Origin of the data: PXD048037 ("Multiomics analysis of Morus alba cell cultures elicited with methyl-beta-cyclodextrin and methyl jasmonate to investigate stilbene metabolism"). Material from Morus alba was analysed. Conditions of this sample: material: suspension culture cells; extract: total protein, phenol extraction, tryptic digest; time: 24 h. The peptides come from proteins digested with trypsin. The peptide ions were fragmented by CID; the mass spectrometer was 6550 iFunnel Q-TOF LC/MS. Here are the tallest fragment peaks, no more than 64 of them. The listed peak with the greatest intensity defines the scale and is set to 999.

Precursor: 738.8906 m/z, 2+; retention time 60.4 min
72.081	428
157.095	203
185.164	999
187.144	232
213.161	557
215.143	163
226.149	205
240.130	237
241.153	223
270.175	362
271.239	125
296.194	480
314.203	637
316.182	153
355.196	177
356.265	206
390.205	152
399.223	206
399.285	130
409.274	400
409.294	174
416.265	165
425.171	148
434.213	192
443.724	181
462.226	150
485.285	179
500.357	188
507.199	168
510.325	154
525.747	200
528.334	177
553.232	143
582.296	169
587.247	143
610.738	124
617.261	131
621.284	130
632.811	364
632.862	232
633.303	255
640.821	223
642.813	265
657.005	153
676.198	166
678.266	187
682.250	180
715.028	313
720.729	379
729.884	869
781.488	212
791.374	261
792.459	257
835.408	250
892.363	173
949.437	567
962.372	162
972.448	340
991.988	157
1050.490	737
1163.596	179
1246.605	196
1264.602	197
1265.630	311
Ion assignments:
ion	m/z
y3 +QMR	434.213
y6 +LDE	791.374
y8 +GT	949.437
y9 +T	1050.490
y9++	525.747
y10++ +L	582.296
y11 +T	1264.602
y11++	632.811
b2 +LV	213.161
b3 +T	314.203
b5 +LT	528.334
y11-H2O	1246.605
b3-H2O	296.194
b4-H2O	409.274
b5-H2O	510.325
b8-H2O	781.488
a2	185.164
prec-H2O++	729.884
immonium V	72.081
Assignment: LVTLTGTLDEQMR
Chance of being right: 99%
Other contenders: none
PTMs: none | Formula: C62H109N17O22S | Precursor error: +0.9 ppm | Intensity explained: 46% | Protein match: RNA-binding protein Nova-1 (L484_007994, W9QT90) | Location: 185-197 | Measured neutral mass: 1475.767 Da | Residues the ladder does not order: L1-V2, G6-T7, L8-E10, Q11-R13